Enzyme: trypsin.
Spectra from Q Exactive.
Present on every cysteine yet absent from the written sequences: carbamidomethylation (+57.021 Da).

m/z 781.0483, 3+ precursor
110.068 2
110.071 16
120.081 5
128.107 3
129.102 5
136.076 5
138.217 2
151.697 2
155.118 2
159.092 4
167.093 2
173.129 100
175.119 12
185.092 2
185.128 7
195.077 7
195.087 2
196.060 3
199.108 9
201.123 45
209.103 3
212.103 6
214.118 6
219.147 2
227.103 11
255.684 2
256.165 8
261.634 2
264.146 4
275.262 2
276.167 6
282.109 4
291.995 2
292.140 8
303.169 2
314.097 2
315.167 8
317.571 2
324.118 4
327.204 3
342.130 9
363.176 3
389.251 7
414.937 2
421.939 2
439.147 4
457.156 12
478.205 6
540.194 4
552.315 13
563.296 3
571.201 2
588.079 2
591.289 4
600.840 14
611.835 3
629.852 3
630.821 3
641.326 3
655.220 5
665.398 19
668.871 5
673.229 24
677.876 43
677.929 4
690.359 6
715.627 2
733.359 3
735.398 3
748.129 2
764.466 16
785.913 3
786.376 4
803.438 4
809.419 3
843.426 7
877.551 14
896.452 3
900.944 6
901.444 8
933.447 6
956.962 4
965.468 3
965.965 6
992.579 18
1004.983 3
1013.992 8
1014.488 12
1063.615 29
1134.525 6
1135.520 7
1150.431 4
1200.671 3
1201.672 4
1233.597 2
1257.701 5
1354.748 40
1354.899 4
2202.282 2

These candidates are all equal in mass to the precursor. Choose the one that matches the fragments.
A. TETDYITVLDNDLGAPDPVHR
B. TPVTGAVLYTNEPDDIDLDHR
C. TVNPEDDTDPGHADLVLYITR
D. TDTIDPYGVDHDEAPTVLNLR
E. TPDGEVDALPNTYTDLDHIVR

Chosen: C (TVNPEDDTDPGHADLVLYITR). Matching the b and y ions to the spectrum gives 1 for A, 2 for B, 22 for C, 2 for D and 3 for E.

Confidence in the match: confident, 99%
Annotated peaks: 175.119 = y1 | 276.167 = y2 | 389.251 = y3 | 552.315 = y4 | 665.398 = y5 | 764.466 = y6 | 877.551 = y7 | 992.579 = y8 | 1063.615 = y9 | 1200.671 = y10 | 600.840 = y10++ | 1257.701 = y11 | 1354.748 = y12 | 677.876 = y12++ | 735.398 = y13++ | 785.913 = y14++ | 843.426 = y15++ | 900.944 = y16++ | 965.468 = y17++ | 1013.992 = y18++ | 201.123 = b2 | 315.167 = b3 | 668.871 = y12-H2O++ | 1004.983 = y18-H2O++ | 173.129 = a2 | 167.093 = int. GH-CO | 195.087 = int. GH | 199.108 = int. PE-CO | 209.103 = int. HA | 212.103 = int. NP | 214.118 = int. VN | 227.103 = int. PE | 292.140 = int. PGH | 324.118 = int. PED-H2O | 342.130 = int. PED | 363.176 = int. PGHA | 457.156 = int. PEDD | 478.205 = int. PGHAD | 591.289 = int. PGHADL | 673.229 = int. PEDDTD | 110.071 = immonium H | 136.076 = immonium Y | 901.444 = y16++ iso1 | 965.965 = y17++ iso1 | 1014.488 = y18++ iso1 | 1201.672 = y10 iso1
Probable co-eluting peptide: LAAAVSNFGYDLYR, 2+, precursor 780.39. Ions: 185.128 = b2 | 256.165 = b3 | 327.204 = b4 | 786.376 = y6 | 933.447 = y7 | 1134.525 = y9 | 1233.597 = y10